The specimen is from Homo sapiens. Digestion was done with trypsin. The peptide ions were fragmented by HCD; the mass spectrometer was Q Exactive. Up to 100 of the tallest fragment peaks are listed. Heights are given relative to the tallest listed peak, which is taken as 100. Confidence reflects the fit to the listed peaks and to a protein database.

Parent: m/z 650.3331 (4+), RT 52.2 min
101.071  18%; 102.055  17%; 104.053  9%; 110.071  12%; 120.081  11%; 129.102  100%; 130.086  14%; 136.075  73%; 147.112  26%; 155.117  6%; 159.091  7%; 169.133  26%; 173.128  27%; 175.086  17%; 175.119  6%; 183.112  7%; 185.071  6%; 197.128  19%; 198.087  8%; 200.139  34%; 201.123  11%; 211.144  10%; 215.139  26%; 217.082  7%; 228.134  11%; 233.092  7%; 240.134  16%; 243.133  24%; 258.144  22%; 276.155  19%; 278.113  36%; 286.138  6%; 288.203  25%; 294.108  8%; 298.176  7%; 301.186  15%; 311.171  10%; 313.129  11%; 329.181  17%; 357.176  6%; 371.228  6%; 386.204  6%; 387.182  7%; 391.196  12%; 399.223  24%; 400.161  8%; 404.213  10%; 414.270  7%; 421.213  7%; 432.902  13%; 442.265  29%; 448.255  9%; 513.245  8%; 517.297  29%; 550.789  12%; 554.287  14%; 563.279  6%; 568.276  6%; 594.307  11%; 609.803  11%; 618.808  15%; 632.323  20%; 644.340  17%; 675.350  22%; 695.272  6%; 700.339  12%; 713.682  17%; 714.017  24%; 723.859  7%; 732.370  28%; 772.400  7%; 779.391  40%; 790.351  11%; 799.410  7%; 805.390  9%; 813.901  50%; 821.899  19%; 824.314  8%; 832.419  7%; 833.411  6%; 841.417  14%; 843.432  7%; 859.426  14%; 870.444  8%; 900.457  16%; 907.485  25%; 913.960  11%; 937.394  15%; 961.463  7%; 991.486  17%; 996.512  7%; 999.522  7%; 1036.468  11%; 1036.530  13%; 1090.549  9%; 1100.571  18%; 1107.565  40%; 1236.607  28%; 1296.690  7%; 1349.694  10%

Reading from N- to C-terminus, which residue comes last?
K, that is, lysine.

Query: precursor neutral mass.
The calculation (m/z − 1.00728) × 4 returns 2597.303 Da.

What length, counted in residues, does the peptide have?
21 amino acid residues.

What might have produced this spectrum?
AKELW(+15.99)QSIYNLEAEKFDLQEK
Match confidence: fairly confident, 90%

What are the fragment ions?
129.102	y1-H2O
136.075	imm(Y)
813.901	y13^2+
1107.565	y9
779.391	y6
278.113	int. YN
200.139	b2
442.265	b4
517.297	y4
1236.607	y10
732.370	y12^2+
173.128	int. SI-CO
215.139	int. EL-CO
147.112	y1
907.485	y7
243.133	int. EL
675.350	y11^2+
258.144	y2-H2O
632.323	y5
276.155	y2
101.071	imm(Q)
102.055	imm(E)
329.181	b3
644.340	b5
301.186	a3
618.808	y10^2+
130.086	y1-NH3
859.426	b7
841.417	b7-H2O
554.287	y9^2+
1036.530	y8
391.196	int. IYN
913.960	y15^2+
201.123	int. SI
228.134	int. NL
120.081	imm(F)
609.803	y10-H2O^2+
1349.694	y11
404.213	y3
311.171	b3-H2O
805.390	y13-NH3^2+
870.444	y14^2+
414.270	a4
183.112	b2-NH3
723.859	y12-NH3^2+
772.400	b6
387.182	y3-NH3
159.091	imm(W)
421.213	b7-H2O^2+
357.176	int. NLE
371.228	int. KEL
386.204	y3-H2O